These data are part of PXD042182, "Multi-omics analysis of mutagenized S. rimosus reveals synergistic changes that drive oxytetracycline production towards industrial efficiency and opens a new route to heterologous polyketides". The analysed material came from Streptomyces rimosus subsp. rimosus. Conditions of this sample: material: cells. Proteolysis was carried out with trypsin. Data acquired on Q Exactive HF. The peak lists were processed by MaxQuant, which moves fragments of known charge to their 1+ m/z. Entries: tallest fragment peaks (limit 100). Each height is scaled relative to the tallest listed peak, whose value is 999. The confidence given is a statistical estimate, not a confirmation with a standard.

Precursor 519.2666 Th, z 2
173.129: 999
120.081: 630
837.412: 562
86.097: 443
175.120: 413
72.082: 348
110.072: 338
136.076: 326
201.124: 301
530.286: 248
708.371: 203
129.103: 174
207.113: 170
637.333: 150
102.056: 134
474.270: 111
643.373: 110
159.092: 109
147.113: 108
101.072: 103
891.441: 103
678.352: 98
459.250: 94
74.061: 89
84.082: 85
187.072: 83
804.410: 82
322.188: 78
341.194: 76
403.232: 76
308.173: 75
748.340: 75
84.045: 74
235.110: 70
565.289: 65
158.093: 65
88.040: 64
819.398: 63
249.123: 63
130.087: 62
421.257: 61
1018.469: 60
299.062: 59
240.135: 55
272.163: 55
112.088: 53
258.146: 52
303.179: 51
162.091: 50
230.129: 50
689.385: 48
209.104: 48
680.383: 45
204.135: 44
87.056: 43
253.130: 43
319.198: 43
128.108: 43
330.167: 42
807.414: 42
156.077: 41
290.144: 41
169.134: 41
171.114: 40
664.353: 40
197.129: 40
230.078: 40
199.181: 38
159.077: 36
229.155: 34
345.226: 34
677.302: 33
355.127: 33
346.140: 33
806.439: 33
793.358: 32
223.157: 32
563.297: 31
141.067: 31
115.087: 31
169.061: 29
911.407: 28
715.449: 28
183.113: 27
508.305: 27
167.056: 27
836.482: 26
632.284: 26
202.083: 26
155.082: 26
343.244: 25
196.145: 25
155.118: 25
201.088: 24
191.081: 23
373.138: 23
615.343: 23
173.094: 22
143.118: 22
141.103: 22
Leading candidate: TVEAYAIDR (0.99)
Monoisotopic mass: 1036.5189 Da
Error: -0.3 ppm
Bond coverage: 7 of 8
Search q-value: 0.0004
Protein: Riboflavin biosynthesis protein (ribF, A0ABY3YY44)
Protein positions: 258-266
Organism: Streptomyces rimosus
Neutral mass: 1036.519 Da
Peak identities: imm(V) at 72.08, a1 at 74.06, imm(E-18) at 84.05, imm(L/I) at 86.10, imm(D) at 88.04, imm(E) at 102.06, imm(R-17) at 112.09, imm(Y) at 136.08, y1-17 at 158.09, int(EA-28) at 173.09, a2 at 173.13, y1 at 175.12, b2-18 at 183.11, int(EA) at 201.09, b2 at 201.12, int(AY-28) at 207.11, int(AY) at 235.11, y2 at 290.14, b3 at 330.17, y3 at 403.23, y4 at 474.27, y5 at 637.33, y6 at 708.37, y7-18 at 819.40, y7 at 837.41